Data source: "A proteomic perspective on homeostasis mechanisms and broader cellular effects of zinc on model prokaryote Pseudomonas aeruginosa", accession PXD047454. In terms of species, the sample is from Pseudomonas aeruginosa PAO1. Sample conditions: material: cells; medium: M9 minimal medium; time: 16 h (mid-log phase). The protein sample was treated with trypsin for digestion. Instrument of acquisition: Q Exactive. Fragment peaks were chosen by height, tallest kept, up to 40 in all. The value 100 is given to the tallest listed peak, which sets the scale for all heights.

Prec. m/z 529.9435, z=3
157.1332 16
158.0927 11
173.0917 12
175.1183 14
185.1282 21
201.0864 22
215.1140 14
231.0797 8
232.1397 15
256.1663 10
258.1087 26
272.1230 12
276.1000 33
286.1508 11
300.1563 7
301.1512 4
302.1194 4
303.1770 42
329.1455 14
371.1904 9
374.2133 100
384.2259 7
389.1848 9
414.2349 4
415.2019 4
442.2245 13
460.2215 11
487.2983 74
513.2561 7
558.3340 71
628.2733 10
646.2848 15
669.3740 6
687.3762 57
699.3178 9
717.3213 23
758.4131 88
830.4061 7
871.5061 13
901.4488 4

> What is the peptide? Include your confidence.
- SGMLAADAIAEALAAGR: 0.99

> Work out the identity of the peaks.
[(175.1183, "y1"), (232.1397, "y2"), (303.1770, "y3"), (374.2133, "y4"), (487.2983, "y5"), (558.3340, "y6"), (687.3762, "y7"), (758.4131, "y8"), (276.1000, "b3"), (389.1848, "b4"), (460.2215, "b5"), (646.2848, "b7"), (717.3213, "b8"), (830.4061, "b9"), (901.4488, "b10"), (158.0927, "y1-NH3"), (215.1140, "y2-NH3"), (286.1508, "y3-NH3"), (628.2733, "b7-H2O"), (699.3178, "b8-H2O"), (157.1332, "internal-LA-CO"), (173.0917, "internal-AE-CO"), (185.1282, "internal-LA"), (201.0864, "internal-AE"), (256.1663, "internal-LAA"), (258.1087, "internal-AAD"), (272.1230, "internal-AEA"), (300.1563, "internal-DAI"), (329.1455, "internal-AADA"), (371.1904, "internal-LAAD")]

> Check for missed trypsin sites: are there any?
Missed sites: 0.

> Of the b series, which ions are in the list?
b3, b4, b5, b7, b8, b9 and b10.

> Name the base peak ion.
m/z 374.2133 is labelled y4, which refers to the last 4 residues (AAGR), charge 1+.

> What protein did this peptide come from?
Electron transfer flavoprotein-ubiquinone oxidoreductase (PA2953, Q9HZP5), residues 346 to 362.